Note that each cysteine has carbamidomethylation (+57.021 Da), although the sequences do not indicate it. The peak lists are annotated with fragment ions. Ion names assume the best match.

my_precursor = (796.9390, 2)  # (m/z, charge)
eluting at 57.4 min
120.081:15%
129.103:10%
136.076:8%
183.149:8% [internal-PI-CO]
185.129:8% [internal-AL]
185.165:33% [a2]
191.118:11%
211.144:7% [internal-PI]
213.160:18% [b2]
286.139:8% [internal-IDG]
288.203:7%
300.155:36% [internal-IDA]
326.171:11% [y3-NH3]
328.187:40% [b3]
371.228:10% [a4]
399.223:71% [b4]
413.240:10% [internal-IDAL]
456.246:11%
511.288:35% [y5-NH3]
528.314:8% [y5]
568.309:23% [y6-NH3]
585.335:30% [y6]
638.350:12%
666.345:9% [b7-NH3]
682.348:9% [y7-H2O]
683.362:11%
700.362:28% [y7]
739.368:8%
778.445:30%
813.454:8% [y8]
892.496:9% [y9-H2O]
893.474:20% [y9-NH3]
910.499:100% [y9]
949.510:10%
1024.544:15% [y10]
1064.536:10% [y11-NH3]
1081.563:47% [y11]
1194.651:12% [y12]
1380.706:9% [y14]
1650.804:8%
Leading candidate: VIDALGNPIDGKGPIN - confident, 99%
Formula: C70H117N19O23
Calculated mass: 1591.8570 Da
Mass error: +4.1 ppm
Explained intensity: 82%
Source protein: ATP synthase subunit alpha (SMACR_05959, A0A8S8ZW40)
Residues: 148-163
Specificity: one end was not made by the enzyme

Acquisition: Species of origin: Sordaria macrospora. Sample conditions: strain: R19027 (wild type); genotype: wild type; genome: PRJNA391581; material: mycelium; time: 7 days; medium: BMM liquid medium; method: trypsin digestion, pH 8. Protease: trypsin.